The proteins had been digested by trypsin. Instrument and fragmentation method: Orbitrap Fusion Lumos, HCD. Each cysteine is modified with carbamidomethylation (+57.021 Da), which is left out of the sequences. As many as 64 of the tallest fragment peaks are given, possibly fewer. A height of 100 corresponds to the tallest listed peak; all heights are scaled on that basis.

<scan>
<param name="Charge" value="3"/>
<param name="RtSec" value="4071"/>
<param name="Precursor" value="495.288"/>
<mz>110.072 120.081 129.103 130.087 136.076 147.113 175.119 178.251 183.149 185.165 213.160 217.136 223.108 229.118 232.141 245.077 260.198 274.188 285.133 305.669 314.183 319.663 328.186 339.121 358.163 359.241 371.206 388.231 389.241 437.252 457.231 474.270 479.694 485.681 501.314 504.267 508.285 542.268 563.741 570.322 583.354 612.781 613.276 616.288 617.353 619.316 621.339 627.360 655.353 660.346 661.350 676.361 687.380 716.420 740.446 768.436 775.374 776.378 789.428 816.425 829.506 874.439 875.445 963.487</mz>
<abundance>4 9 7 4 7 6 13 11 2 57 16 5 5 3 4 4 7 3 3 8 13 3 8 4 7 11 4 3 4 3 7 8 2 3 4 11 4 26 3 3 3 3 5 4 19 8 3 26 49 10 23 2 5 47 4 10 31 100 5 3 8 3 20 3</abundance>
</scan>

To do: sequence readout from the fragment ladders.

The 3+ precursor ion, m/z 495.288, has neutral mass 1482.842 Da.

y ladder, read from the C-terminal end, beginning with water plus a proton (19.018):
y1 147.113: +128.095 = K
y2 260.198: +113.085 = L/I
y3 389.241: +129.043 = E
y4 504.267: +115.026 = D
y5 617.353: +113.086 = L/I
y6 716.420: +99.067 = V
y7 829.506: +113.086 = L/I
Gap between the last y ion and the whole peptide (MH+): 654.34 = a gap that this step does not resolve

Reading the b ions from the N-terminus, with a proton (1.007) as the start:
b ion 371.206: +370.199 = a gap that this step does not resolve
b ion 542.268: +171.062 = a gap, perhaps G + N
b ion 655.353: +113.085 = L/I
b ion 768.436: +113.083 = L/I

What the steps support is [gap 370.199][gap 171.062]LLVLDELK; they leave the rest open. L stands for leucine or isoleucine, which have the same mass.

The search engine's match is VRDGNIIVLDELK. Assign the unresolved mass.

370.199: VRD, 370.196 by calculation
171.062: GN, 171.064 by calculation
Whole peptide: calculated 1482.841 Da, measured 1482.842.

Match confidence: 0.99
Peak identities: 120.081 (b2-NH3 2+), 129.103 (y1-H2O), 130.087 (y1-NH3), 147.113 (y1), 260.198 (y2), 358.163 (internal LDE), 371.206 (b3), 389.241 (y3), 457.231 (internal VLDE), 504.267 (y4), 542.268 (b5), 617.353 (y5), 627.360 (a6), 655.353 (b6), 716.420 (y6), 740.446 (a7), 768.436 (b7), 829.506 (y7)
Apparently also in the isolation window: LVDWDAIR [z=2] - 175.119 (y1), 213.160 (b2), 328.186 (b3), 359.241 (y3), 474.270 (y4), 660.346 (y5), 775.374 (y6), 874.439 (y7)